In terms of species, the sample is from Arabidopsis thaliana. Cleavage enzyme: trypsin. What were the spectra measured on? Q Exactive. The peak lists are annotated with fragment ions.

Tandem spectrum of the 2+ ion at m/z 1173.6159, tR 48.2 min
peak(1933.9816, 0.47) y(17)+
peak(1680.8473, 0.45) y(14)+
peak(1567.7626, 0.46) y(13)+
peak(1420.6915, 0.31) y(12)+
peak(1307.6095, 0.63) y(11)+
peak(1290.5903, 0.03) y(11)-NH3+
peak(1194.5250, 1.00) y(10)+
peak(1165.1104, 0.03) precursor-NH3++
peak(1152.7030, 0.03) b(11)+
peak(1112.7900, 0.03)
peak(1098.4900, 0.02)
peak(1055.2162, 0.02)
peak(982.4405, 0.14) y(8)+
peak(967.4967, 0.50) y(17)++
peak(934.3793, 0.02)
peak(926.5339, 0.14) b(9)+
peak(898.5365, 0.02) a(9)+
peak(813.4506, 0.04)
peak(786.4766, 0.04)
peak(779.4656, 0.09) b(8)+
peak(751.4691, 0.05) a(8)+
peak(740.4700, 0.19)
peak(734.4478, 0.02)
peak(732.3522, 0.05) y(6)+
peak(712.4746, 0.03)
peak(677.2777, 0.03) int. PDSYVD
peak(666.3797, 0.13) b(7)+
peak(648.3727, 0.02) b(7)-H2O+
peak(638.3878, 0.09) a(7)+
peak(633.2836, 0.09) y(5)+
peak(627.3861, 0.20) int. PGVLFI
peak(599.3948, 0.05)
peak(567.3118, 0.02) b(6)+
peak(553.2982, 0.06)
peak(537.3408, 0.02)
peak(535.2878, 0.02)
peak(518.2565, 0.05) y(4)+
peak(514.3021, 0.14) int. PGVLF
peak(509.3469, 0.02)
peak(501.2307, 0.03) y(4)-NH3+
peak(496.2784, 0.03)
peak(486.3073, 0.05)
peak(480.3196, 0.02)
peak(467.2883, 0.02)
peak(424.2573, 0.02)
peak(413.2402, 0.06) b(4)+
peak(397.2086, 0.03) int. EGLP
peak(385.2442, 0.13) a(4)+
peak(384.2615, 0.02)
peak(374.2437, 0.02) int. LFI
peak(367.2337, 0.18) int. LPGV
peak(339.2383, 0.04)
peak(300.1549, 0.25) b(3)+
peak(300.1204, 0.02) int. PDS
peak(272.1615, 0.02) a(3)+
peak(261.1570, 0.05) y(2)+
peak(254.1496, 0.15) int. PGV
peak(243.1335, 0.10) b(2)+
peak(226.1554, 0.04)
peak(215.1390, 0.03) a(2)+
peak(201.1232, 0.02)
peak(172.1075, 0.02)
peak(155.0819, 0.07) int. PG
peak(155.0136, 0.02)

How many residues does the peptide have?
Peptide length = 21 residues.

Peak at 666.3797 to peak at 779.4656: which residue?
That is a gap of 113.0859, so it matches leucine or isoleucine (L/I) (residue mass 113.0841).

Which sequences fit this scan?
1) LEGLPGVLFILPDSYVDQENK [99%]

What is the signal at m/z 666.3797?
For m/z 666.3797, the assignment is b(7)+: the first 7 residues (LEGLPGV), charge 1+.